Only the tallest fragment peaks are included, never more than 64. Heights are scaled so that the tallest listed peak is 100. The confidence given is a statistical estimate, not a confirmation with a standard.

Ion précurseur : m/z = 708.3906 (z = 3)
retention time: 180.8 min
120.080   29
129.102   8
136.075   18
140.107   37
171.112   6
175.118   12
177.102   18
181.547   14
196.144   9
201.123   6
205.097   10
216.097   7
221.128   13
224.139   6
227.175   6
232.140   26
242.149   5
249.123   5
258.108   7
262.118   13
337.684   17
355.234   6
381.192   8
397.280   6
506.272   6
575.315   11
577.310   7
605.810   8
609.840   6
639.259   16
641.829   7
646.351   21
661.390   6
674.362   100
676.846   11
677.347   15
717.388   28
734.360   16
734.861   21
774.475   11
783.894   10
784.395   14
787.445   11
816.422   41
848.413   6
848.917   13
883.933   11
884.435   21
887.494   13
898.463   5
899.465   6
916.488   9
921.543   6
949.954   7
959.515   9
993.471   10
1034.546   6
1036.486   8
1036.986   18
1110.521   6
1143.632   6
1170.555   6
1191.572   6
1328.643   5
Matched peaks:
175.118: y(1)
506.272: y(4)
577.310: y(5)
674.362: y(6)
337.684: y(6)++
787.445: y(7)
916.488: y(8)
661.390: b(5)
774.475: b(6)
921.543: b(7)
899.465: y(8)-NH3
397.280: internal-IK(prop)V
120.080: imm F
136.075: imm Y
Likeliest peptide: YTIK(prop)VLFASQEIPASPFR
Confidence in the match: very likely, 85%
Runners-up: something else (long shot, 15%)
Mods: propionylation on K4
Formula: C101H155N23O27
Calculated monoisotopic mass: 2122.1463 Da
Explained intensity: 29%
Bond coverage: 9 of 17
Organism: Homo sapiens
Precursor neutral mass: 2122.150 Da
Order not fixed by the main ion series: Y1-V5, A8-Q10, S15-F17

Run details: Organisms in this study: Escherichia coli and Homo sapiens. Experimental condition: strain: A549; material: cells; treatment: 4% formaldehyde fixation; dose: 1 mM labeling reagent; time: 30 min labeling; medium: Ham's F-12K with 10% FBS. Digestion: trypsin. Data were collected with HCD fragmentation on Orbitrap Eclipse.